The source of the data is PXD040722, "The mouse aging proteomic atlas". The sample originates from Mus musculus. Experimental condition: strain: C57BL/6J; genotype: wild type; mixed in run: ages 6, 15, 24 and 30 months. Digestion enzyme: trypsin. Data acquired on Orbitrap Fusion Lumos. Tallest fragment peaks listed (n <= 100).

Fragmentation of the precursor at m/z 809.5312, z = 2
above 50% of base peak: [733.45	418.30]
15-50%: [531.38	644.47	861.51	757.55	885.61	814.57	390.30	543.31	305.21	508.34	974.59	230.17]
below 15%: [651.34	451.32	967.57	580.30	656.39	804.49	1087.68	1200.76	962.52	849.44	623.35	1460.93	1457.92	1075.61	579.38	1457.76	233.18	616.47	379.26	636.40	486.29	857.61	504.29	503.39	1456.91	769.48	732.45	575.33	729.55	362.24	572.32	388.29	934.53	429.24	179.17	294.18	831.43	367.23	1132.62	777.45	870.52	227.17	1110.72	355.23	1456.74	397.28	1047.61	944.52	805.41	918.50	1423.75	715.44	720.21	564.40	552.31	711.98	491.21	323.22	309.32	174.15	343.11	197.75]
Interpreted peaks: 451.32 y1+ | 508.34 y2+ | 636.40 y3+ | 733.45 y4+ | 367.23 y4++ | 861.51 y5+ | 974.59 y6+ | 1087.68 y7+ | 1200.76 y8+ | 418.30 b1+ | 531.38 b2+ | 644.47 b3+ | 757.55 b4+ | 885.61 b5+ | 1110.72 b7+ | 715.44 y4-H2O+ | 390.30 a1+ | 503.39 a2+ | 616.47 a3+ | 729.55 a4+ | 857.61 a5+ | 227.17 LL internal | 355.23 LIQ internal | 305.21 intact tag
Peptide: [+304.2071]-ILLIQPQGK[+304.2071] 65%; alternatively [+304.2071]-ILLIQQPGK[+304.2071] 5%
Observed mass: 1617.048 Da